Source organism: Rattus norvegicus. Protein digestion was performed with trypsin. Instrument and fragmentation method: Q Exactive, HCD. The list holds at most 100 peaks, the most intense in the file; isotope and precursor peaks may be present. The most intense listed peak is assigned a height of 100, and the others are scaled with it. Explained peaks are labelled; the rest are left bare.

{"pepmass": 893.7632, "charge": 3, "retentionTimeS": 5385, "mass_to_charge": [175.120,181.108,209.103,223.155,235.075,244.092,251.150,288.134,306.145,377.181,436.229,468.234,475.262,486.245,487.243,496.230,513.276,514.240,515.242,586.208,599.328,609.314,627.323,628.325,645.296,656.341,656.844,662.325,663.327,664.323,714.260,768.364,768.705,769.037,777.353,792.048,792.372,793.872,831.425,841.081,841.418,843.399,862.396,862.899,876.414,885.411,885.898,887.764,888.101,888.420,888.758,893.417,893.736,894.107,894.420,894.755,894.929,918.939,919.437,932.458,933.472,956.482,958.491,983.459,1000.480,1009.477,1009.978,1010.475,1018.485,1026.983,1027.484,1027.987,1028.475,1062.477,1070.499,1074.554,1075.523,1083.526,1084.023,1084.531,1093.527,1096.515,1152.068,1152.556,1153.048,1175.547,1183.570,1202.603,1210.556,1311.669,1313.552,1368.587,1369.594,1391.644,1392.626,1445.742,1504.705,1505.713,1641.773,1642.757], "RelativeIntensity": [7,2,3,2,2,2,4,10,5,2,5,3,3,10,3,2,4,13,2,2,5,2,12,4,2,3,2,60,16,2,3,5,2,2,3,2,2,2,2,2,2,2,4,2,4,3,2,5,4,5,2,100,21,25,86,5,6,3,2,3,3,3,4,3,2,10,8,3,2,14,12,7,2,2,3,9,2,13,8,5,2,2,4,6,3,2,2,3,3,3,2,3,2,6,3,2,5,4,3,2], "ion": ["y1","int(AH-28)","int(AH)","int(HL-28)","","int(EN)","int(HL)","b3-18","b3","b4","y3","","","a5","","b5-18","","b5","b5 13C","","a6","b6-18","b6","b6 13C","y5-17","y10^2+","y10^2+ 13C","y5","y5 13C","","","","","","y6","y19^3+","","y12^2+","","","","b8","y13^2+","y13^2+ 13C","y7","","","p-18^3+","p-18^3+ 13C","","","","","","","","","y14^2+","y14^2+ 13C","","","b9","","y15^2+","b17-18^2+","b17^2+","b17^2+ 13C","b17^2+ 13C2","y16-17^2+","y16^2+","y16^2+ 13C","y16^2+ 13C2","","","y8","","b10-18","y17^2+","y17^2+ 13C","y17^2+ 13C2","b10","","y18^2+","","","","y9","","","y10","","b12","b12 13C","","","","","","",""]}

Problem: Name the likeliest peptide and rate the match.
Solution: GTFAHLSELHC(+57.02)DKLH(+57.02)VDPENFR (confidence 90%)